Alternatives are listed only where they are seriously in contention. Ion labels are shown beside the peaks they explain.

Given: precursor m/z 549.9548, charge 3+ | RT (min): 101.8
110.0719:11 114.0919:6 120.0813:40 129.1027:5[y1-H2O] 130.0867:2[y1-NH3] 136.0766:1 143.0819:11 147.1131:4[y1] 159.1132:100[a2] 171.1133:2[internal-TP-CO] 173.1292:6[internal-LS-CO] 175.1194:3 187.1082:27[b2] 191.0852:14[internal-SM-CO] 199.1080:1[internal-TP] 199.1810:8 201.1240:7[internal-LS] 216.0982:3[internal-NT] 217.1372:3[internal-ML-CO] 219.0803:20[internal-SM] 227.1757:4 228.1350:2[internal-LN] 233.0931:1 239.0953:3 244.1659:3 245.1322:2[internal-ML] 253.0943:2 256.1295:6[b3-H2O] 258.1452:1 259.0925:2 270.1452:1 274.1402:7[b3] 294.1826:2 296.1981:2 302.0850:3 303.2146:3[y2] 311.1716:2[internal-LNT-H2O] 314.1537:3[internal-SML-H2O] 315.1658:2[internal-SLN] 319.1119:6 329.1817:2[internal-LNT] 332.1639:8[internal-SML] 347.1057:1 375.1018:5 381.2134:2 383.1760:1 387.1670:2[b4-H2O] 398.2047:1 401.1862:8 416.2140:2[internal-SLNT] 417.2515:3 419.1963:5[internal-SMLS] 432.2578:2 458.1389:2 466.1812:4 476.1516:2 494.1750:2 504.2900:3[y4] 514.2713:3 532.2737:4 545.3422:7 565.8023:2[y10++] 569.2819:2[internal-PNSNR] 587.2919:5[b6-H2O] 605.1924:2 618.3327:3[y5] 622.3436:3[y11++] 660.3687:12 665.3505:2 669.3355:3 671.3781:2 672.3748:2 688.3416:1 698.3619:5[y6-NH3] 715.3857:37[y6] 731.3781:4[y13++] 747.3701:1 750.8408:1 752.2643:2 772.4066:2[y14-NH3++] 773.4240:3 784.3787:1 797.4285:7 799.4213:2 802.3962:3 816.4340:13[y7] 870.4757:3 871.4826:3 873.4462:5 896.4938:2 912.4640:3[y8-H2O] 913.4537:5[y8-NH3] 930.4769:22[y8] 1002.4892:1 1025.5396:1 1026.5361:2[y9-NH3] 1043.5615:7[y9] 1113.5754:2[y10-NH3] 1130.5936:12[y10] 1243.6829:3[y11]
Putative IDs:
1. SVSMLSLNTPNSNRK (0.99)
Mods: none | Molecular formula: C67H118N22O24S | Calculated monoisotopic mass: 1646.8410 Da | Explained intensity: 63% | Protein match: Protein ECT2 (ECT2, Q9H8V3) | Precursor neutral mass: 1646.843 Da

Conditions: Derived from Homo sapiens. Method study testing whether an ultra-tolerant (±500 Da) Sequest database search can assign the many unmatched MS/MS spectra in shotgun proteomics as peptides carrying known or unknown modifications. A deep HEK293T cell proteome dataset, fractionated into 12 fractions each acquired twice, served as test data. Experimental condition: strain: HEK293T; material: cells; method: Q Exactive, data-dependent MS/MS. Digested with trypsin. Fragmentation method: HCD.